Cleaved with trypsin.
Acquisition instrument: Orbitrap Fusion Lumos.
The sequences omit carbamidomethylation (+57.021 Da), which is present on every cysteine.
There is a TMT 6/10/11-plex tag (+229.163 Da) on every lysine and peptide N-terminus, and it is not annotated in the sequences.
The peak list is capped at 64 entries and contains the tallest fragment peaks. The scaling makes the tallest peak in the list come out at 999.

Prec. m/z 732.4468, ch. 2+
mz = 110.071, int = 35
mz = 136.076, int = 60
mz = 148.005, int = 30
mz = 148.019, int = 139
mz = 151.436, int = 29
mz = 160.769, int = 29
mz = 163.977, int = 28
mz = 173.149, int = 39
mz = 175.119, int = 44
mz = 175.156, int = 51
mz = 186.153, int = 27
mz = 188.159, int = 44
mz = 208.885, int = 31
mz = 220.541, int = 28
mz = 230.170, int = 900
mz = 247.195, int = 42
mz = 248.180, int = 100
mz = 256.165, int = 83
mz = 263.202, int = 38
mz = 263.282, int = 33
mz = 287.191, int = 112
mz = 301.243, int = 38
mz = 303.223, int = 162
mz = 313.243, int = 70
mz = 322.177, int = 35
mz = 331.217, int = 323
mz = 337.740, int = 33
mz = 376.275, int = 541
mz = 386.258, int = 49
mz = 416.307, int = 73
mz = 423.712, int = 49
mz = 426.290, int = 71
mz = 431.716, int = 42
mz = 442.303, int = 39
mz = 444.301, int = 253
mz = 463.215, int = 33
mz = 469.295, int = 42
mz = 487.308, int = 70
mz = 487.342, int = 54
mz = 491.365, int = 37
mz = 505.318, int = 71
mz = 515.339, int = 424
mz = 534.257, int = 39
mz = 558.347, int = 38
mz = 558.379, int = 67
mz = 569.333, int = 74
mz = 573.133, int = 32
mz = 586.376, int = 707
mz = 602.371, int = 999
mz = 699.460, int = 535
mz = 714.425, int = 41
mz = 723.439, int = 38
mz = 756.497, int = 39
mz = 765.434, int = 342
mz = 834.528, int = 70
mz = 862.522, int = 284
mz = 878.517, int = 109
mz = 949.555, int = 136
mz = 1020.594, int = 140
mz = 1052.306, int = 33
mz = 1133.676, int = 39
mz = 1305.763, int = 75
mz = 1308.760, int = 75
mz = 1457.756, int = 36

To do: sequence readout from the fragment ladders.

The neutral mass is 1462.879 Da for the 2+ precursor at m/z 732.4468.

Here is the y series, read from the C-terminus and starting from water plus a proton (19.018):
y1 376.275: +357.257 = K(+229.16)
y2 505.318: +129.043 = E
y3 602.371: +97.053 = P
y4 765.434: +163.063 = Y
y5 878.517: +113.083 = L/I
y6 949.555: +71.038 = A
y7 1020.594: +71.039 = A
y8 1133.676: +113.082 = L/I
Last y ion to whole peptide (MH+): 330.21 = T with the terminal +229.16

For the b series, read from the N-terminus and start from a proton (1.007):
b1 331.217: +330.210 = T with the terminal +229.16
b2 444.301: +113.084 = L/I
b3 515.339: +71.038 = A
b4 586.376: +71.037 = A
b5 699.460: +113.084 = L/I
b6 862.522: +163.062 = Y
From the final b ion to the whole peptide (MH+ minus water): 583.35 = an unassigned stretch

The match is TIAALYPEK (calculated mass 1462.880 Da). Telling L from I takes more than these masses.

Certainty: confident
Marked peaks: 376.275 is y1+, 505.318 is y2+, 602.371 is y3+, 765.434 is y4+, 878.517 is y5+, 949.555 is y6+, 1020.594 is y7+, 1133.676 is y8+, 331.217 is b1+, 444.301 is b2+, 515.339 is b3+, 586.376 is b4+, 699.460 is b5+, 862.522 is b6+, 487.308 is y2-H2O+, 426.290 is b2-H2O+, 303.223 is a1+, 416.307 is a2+, 487.342 is a3+, 558.379 is a4+, 834.528 is a6+, 723.439 is precursor-H2O++, 256.165 is internal-IAA, 136.076 is Y immonium, 230.170 is cleaved tag